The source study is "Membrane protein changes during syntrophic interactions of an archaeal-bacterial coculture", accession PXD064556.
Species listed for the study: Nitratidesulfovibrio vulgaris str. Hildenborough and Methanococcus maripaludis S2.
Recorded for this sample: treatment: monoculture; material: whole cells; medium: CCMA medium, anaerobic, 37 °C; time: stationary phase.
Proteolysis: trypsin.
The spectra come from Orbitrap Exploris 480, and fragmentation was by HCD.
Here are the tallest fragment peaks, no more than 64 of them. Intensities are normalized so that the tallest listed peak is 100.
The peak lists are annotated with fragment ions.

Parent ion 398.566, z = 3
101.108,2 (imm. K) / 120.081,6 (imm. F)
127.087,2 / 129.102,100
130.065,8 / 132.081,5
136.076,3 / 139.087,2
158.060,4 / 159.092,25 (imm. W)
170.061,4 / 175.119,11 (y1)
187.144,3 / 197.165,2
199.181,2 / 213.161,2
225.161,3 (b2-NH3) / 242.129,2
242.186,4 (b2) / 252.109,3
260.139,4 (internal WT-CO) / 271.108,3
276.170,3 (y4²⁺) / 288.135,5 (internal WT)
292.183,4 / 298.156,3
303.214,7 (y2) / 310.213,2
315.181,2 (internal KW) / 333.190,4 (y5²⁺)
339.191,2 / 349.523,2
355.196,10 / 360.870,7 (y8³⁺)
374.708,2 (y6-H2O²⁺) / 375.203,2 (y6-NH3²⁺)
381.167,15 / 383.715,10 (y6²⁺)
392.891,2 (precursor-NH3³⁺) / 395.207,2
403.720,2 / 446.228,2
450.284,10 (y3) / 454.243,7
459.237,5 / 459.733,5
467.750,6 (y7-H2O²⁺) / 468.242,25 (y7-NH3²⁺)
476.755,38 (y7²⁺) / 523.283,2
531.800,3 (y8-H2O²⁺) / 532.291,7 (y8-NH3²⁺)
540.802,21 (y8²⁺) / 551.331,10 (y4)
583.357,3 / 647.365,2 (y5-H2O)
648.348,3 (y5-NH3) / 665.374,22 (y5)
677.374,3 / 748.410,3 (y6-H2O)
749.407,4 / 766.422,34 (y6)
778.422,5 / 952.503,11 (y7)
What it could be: {"LKWTNTFKR": "99%"}
Elemental formula: C56H88N16O13 | Matched intensity: 57% | Backbone bonds with an ion: 8 of 8 | Protein match: Large ribosomal subunit protein eL24 (rpl24e, P61123) | Protein positions: 49-57 | Stretches of unproven order: none